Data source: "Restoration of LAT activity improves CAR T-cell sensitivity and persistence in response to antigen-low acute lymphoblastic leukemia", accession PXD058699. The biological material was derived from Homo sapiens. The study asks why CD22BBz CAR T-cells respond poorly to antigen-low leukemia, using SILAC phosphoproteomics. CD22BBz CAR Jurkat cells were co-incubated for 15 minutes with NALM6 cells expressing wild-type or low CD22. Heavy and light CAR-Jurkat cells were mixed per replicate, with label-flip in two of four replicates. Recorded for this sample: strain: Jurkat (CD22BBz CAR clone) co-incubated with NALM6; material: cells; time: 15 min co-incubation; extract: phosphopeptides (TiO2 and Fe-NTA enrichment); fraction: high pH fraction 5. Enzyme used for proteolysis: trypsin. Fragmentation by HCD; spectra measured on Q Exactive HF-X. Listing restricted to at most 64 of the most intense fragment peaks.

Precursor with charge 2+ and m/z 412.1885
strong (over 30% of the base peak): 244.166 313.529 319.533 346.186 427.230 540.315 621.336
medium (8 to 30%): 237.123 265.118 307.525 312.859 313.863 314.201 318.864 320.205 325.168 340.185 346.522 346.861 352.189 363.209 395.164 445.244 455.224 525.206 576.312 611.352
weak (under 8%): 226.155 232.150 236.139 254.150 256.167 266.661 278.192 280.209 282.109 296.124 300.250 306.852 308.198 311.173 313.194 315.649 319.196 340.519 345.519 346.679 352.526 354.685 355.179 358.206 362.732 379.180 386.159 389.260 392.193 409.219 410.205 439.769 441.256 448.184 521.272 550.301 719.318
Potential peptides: {"NALS(+79.97)NPK": "99%"}
Mods: phosphorylation on S4 | Error: -1.5 ppm | Cleavages seen: 3 of 6 | From protein: Dedicator of cytokinesis protein 10 (DOCK10, Q96BY6) | Position in protein: 1448-1454 | Neutral mass: 822.362 Da | Order taken from the database: N1-L3, P6-K7
Interpreted peaks: 226.16 -> y2-H2O; 244.17 -> y2; 358.21 -> y3; 427.23 -> y4-H3PO4; 525.21 -> y4; 540.32 -> y5-H3PO4; 611.35 -> y6-H3PO4